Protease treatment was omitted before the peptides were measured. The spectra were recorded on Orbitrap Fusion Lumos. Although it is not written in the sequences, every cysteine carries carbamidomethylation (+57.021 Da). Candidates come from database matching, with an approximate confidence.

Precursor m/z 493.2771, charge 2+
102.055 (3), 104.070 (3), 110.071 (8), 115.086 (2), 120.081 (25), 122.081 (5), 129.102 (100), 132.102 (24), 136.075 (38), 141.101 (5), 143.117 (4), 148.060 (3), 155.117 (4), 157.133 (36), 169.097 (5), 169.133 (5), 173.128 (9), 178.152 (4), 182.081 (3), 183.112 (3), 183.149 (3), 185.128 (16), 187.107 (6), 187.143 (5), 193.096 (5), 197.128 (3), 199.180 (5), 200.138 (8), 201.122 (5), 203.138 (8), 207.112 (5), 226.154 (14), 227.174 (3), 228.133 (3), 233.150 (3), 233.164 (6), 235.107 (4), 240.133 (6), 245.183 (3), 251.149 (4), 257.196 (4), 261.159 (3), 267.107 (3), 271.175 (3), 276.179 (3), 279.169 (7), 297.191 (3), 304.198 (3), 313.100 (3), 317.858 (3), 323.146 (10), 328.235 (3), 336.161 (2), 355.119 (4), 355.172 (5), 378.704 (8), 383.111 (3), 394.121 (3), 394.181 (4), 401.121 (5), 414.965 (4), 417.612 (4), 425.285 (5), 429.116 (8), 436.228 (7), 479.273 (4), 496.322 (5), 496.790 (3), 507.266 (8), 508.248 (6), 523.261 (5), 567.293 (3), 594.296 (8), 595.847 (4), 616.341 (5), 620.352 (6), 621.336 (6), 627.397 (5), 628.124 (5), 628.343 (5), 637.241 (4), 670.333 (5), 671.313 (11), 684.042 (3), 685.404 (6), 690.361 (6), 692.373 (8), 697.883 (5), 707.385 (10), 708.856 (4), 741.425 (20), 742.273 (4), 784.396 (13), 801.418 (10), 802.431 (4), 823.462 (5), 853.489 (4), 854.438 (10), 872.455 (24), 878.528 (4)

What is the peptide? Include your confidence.
LAANHLSFL
How sure: firm, 99%
Also possible: nothing close

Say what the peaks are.
110.071 [H immonium]; 120.081 [F immonium]; 132.102 [y1]; 157.133 [a2]; 185.128 [b2]; 261.159 [y2-H2O]; 279.169 [y2]; 323.146 [int. ANH]; 394.181 [int. AANH]; 436.228 [int. ANHL]; 479.273 [a5]; 507.266 [b5]; 616.341 [y5]; 620.352 [b6]; 690.361 [b7-NH3]; 707.385 [b7]; 784.396 [y7-NH3]; 801.418 [y7]; 854.438 [b8]; 872.455 [y8]